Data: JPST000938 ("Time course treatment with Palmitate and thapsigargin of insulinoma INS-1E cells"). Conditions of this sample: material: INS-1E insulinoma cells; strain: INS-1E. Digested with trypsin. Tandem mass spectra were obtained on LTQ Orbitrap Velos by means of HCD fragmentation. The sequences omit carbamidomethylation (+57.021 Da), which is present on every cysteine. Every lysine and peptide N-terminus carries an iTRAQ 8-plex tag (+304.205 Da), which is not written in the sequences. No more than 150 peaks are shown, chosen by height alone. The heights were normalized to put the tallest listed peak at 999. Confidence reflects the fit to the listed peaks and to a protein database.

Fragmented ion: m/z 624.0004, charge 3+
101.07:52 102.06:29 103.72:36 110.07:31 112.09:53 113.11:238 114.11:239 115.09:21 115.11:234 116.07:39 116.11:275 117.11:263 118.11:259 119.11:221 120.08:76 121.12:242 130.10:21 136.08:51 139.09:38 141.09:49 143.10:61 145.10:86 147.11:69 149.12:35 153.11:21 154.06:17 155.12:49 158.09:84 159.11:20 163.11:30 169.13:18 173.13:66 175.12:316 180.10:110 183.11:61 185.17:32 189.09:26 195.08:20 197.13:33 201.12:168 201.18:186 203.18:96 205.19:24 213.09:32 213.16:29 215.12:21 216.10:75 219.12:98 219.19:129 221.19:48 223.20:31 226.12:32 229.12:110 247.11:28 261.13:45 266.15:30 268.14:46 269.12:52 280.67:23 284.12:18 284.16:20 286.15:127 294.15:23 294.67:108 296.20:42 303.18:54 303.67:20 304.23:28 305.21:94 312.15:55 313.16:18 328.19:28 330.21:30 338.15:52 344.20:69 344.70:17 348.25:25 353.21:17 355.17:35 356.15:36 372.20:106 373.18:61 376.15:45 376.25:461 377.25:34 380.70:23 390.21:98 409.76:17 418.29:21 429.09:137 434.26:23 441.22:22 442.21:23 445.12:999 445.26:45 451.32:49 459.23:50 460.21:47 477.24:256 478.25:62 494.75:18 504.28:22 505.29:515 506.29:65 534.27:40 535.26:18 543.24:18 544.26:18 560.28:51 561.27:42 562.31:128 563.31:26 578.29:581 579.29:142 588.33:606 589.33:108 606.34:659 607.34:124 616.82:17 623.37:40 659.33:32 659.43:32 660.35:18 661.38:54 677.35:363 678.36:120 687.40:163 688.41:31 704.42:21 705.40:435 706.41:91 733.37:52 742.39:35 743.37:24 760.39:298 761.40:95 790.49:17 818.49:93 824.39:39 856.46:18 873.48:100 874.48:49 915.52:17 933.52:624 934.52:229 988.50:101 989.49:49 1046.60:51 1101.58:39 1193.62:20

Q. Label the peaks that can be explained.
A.
y1 +R	175.12
y2 +Q	303.18
y3 +S	390.21
y4 +S	477.24
y5 +T	578.29
y6 +V	677.35
y7 +M[Oxidation]	824.39
b1 +A	376.25
b2 +E	505.29
b3 +T	606.34
b4 +V	705.40
b5 +L	818.49
b6 +D	933.52
b7 +L	1046.60
b8 +M[Oxidation]	1193.62
y1-NH3	158.09
y2-NH3	286.15
y3-H2O	372.20
y3-NH3	373.18
y4-H2O	459.23
y4-NH3	460.21
y5-H2O	560.28
y5-NH3	561.27
y7-CH4SO	760.39
y8-CH4SO	873.48
y9-CH4SO	988.50
y10-CH4SO	1101.58
b3-H2O	588.33
b4-H2O	687.40
b6-H2O	915.52
a1	348.25
a5	790.49
internal TV-CO	173.13
internal TV-H2O	183.11
internal VL-CO	185.17
internal TS	189.09
internal TV	201.12
internal VL	213.16
internal SQ	216.10
internal M[Oxidation]V-CO	219.12
internal LD	229.12
internal M[Oxidation]V	247.11
internal LM[Oxidation]	261.13
internal VLD	328.19
internal DLM[Oxidation]	376.15
Q immonium	101.07
E immonium	102.06
R-NH3 immonium	112.09
intact tag	305.21
tag reporter	113.11
tag reporter	114.11
tag reporter	115.11
tag reporter	116.11
tag reporter	117.11
tag reporter	118.11
tag reporter	119.11
tag reporter	121.12
b1 M+1	377.25
y4 M+1	478.25
b2 M+1	506.29
y5 M+1	579.29
b3-H2O M+1	589.33
b3 M+1	607.34
y6 M+1	678.36
b4-H2O M+1	688.41
b4 M+1	706.41
y7-CH4SO M+1	761.40
y8-CH4SO M+1	874.48
b6 M+1	934.52
y9-CH4SO M+1	989.49

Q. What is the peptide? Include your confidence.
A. AETVLDLM[Oxidation]VTSSQR 99%